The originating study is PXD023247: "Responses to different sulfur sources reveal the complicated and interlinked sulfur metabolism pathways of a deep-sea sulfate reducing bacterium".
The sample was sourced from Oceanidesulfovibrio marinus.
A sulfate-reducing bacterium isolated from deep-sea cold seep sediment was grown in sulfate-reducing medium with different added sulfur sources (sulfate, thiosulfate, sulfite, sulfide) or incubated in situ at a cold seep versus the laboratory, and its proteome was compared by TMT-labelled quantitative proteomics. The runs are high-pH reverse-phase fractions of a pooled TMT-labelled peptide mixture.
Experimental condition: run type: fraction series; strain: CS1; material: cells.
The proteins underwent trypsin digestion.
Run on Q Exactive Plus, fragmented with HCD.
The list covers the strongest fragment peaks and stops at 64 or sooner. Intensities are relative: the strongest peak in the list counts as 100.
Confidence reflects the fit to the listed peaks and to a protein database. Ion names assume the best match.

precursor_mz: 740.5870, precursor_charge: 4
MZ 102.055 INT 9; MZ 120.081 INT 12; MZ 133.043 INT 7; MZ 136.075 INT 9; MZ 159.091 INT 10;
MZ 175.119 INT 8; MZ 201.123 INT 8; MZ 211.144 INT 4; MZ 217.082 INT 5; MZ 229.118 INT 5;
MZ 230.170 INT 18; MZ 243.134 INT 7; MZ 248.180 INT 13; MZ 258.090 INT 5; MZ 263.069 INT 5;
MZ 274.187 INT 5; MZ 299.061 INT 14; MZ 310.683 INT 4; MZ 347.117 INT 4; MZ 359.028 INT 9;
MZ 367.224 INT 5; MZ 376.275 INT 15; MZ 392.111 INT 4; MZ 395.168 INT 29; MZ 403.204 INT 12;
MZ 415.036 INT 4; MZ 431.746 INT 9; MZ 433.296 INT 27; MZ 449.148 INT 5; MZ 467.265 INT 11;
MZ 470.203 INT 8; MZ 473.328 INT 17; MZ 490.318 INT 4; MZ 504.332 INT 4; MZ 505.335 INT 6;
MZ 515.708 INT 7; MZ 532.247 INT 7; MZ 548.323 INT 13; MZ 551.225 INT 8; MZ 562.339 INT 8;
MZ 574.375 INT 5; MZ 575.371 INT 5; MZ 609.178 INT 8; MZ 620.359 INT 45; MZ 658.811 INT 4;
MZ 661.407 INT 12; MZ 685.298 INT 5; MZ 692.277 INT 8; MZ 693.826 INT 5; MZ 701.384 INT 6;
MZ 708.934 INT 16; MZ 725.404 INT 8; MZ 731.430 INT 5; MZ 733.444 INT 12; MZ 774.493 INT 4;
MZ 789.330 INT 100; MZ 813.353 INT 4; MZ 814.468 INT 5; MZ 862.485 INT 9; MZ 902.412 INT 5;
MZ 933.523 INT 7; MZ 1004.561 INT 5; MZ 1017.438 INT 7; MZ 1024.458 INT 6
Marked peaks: y1 +R 175.119, y4 +GGN 403.204, y5 +E 532.247, y6 +C[Carbamidomethyl] 692.277, y7 +P 789.330, y7++ 395.168, y8 +I 902.412, y9 +D 1017.438, b2 +K[TMT6plex]F 505.335, b3 +D 620.359, b3++ 310.683, b4 +I 733.444, b4++ 367.224, b5 +E 862.485, b5++ 431.746, b6 +A 933.523, b6++ 467.265, b7 +A 1004.561, internal DI-CO 201.123, internal IP 211.144, internal DT 217.082, internal DI 229.118, internal IE 243.134, internal PC[Carbamidomethyl] 258.090, internal M[Oxidation]D 263.069, internal C[Carbamidomethyl]W 347.117, internal WM[Oxidation]D 449.148, internal C[Carbamidomethyl]WM[Oxidation]D 609.178, immonium E 102.055, immonium F 120.081, immonium C(cam) 133.043, immonium W 159.091, whole tag 230.170
Proposed sequence: K[TMT6plex]FDIEAADTTQC[Carbamidomethyl]WM[Oxidation]DIPC[Carbamidomethyl]EGGNR 85%; or K[TMT6plex]FDIEAADTTQC[Carbamidomethyl]W[Oxidation]MDIPC[Carbamidomethyl]EGGNR 15%
The fragments leave the site open.
Modified residues: a TMT 6/10/11-plex tag on K1, carbamidomethylation on C12, oxidation on M14 and carbamidomethylation on C18 | Elemental formula: C121[13C]4H192N33[15N]O43S3 | Error: +1.3 ppm | Backbone bonds with an ion: 13 of 22 | Species: Oceanidesulfovibrio marinus | Measured neutral mass: 2958.319 Da | Residues whose order the peaks leave open: K1-F2, D8-M14, G20-N22